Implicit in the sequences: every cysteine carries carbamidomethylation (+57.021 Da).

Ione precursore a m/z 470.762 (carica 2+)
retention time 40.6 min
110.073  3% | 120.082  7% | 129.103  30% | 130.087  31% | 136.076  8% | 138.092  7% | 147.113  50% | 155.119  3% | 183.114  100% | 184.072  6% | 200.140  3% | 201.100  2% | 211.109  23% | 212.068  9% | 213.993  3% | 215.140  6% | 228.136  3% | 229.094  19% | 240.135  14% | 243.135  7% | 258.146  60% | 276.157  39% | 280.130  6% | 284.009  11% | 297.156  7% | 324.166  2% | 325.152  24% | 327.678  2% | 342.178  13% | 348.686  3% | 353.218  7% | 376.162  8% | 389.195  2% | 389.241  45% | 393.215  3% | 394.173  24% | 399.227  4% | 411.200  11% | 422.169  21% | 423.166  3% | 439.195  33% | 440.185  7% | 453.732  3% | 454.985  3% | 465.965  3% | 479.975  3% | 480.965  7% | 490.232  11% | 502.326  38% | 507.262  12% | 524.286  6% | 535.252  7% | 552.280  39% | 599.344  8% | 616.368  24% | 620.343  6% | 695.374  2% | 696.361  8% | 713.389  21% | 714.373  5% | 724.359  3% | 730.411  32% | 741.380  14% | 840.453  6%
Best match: (-17.03)-QVNNLLEK 99%
Formula: C41H69N11O14
Calculated monoisotopic mass: 939.5025 Da
From protein: COP9 signalosome complex subunit 4 (COPS4, Q9BT78)
Location: 380-387
Protein's organism: Homo sapiens
Observed mass: 939.509 Da
Interpreted peaks:
ion	m/z
y1+	147.113
y2+	276.157
y3+	389.241
y4+	502.326
y5+	616.368
y6+	730.411
b2+	211.109
b3+	325.152
b4+	439.195
b5+	552.280
y1-H2O+	129.103
y1-NH3+	130.087
y2-H2O+	258.146
y5-NH3+	599.344
y6-NH3+	713.389
b4-NH3+	422.169
b5-NH3+	535.252
a2+	183.114
a3+	297.156
a4+	411.200
a5+	524.286
int(NL-CO)	200.140
int(NN-CO)	201.100
int(LE-CO)	215.140
int(NL)	228.136
int(NN)	229.094
int(LE)	243.135
int(NNL)	342.178

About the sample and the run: The analysed material came from Homo sapiens. Fragmentation by HCD.